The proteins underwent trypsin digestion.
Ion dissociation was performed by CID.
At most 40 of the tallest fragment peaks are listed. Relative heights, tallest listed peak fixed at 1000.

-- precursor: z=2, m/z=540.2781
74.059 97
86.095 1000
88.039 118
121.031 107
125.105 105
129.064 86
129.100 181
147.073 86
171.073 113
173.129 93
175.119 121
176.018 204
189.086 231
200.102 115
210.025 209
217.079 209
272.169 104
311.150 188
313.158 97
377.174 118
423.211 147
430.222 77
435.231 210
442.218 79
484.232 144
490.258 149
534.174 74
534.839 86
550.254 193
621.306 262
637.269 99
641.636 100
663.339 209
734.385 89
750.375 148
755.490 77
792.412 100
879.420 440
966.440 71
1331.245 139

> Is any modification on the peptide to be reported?
The answer is no.

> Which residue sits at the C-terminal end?
That is arginine (R).

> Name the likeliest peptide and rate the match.
* LSESIDYPR (good, 90%)

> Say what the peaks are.
86.095 [immonium L/I], 879.420 [y7+], 435.231 [y3+], 663.339 [y5+], 550.254 [y4+], 750.375 [y6+], 175.119 [y1+], 88.039 [immonium D], 272.169 [y2+], 173.129 [a2+], 966.440 [y8+]

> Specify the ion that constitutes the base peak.
mz=86.095; ion=immonium L/I; description=the immonium ion of leucine or isoleucine

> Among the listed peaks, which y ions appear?
y1, y2, y3, y4, y5, y6, y7 and y8.